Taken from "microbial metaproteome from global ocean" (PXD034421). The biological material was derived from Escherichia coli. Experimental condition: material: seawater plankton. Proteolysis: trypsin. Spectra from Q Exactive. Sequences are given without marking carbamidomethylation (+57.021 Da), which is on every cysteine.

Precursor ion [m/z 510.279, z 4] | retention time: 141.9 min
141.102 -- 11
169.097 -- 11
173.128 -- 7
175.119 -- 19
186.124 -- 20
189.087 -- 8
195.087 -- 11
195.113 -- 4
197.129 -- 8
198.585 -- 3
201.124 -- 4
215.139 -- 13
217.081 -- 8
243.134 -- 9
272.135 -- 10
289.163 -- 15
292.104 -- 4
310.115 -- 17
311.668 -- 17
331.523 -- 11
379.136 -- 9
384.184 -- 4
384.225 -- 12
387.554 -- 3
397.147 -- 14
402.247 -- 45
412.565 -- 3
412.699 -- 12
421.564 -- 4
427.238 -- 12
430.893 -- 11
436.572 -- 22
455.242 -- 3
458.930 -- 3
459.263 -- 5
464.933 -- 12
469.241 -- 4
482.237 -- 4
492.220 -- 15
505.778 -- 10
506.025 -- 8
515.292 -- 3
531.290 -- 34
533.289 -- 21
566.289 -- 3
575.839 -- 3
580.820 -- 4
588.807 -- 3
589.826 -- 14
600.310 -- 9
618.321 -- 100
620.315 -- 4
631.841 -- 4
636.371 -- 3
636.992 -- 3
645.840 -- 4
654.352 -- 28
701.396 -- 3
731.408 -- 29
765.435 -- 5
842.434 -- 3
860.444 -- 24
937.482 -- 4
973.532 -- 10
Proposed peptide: no reliable match